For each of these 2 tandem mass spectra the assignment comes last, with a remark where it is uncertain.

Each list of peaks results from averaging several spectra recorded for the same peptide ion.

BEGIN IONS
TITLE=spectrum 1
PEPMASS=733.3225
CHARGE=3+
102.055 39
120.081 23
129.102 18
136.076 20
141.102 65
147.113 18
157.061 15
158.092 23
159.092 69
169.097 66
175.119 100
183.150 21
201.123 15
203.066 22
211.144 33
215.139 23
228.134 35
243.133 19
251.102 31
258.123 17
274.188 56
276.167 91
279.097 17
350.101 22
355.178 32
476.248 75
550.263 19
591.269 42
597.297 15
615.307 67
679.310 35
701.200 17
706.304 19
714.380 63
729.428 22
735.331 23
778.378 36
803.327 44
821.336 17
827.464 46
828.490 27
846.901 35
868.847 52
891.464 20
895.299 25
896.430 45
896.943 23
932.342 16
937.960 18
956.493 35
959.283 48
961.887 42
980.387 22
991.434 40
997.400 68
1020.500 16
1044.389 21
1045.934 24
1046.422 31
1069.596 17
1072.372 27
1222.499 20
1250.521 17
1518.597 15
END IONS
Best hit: IPAWM[Oxidation]AQMFDGLDDDAETR [60%] or IPAWMAQM[Oxidation]FDGLDDDAETR [25%] or IPAW[Oxidation]MAQMFDGLDDDAETR [15%]
Same sequence; the site is what is uncertain.
Peak labels for the leading candidate: 102.055 = immonium E, 120.081 = immonium F, 158.092 = y1-NH3, 159.092 = immonium W, 175.119 = y1, 183.150 = a2, 211.144 = b2, 276.167 = y2, 355.178 = int PAW, 476.248 = y4, 591.269 = y5, 706.304 = y6, 803.327 = y7-H2O, 821.336 = y7, 991.434 = y9

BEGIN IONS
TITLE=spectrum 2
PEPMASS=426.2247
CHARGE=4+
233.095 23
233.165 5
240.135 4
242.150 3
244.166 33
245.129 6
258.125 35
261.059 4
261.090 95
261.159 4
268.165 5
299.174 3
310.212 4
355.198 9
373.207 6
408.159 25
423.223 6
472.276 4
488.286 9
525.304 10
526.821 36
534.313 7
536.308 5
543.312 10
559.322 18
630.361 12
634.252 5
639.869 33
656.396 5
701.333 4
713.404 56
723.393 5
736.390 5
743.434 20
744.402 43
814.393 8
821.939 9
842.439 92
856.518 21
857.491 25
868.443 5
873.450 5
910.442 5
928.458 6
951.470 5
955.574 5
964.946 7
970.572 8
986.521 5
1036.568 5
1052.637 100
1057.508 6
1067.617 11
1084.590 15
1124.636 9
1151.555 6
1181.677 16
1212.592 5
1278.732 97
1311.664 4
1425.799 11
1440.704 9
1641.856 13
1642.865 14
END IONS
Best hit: MEFP[Oxidation]EPVISIAVEPK [70%] or M[Oxidation]EFPEPVISIAVEPK [15%] or MEFPEP[Oxidation]VISIAVEPK [10%]
Same sequence; the site is what is uncertain.
Peak labels for the leading candidate: 233.095 = a2, 244.166 = y2, 261.090 = b2, 310.212 = int PVI, 355.198 = y3-H2O, 373.207 = y3, 408.159 = b3, 472.276 = y4, 525.304 = y5-H2O, 526.821 = y10²⁺, 543.312 = y5, 656.396 = y6, 743.434 = y7, 856.518 = y8, 955.574 = y9, 1052.637 = y10, 1181.677 = y11, 1212.592 = b11-H2O, 1311.664 = b12-H2O, 1440.704 = b13-H2O

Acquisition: Biological source: Escherichia coli. Fragmentation was carried out by HCD.